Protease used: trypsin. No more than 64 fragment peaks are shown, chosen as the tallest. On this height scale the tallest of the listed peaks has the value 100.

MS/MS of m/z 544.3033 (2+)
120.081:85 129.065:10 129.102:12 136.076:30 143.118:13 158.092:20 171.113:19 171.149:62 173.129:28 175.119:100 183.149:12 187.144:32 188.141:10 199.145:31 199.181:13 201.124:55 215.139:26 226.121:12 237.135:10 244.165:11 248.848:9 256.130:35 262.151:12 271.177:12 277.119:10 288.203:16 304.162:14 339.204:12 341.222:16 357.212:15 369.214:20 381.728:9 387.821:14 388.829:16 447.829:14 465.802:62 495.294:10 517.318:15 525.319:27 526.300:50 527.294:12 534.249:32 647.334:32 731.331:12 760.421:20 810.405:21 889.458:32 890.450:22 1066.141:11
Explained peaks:
ion	m/z
y1-NH3	158.09
a2	171.15
y1	175.12
b2	199.15
y2	304.16
y4	534.25
y5	647.33
y6	760.42
y7	889.46
Ranked matches:
#1 VVELLTEER, probability 99%
Modified residues: none
Molecular formula: C47H82N12O17
Monoisotopic mass: 1086.5921 Da
Explained intensity: 29%
Bond coverage: 6 of 8
From protein: Kinase subdomain-containing protein (PTSG_06054, F2UDJ8)
Protein positions: 573-581
Neutral mass: 1086.592 Da
Residues the ladder does not order: T6-E7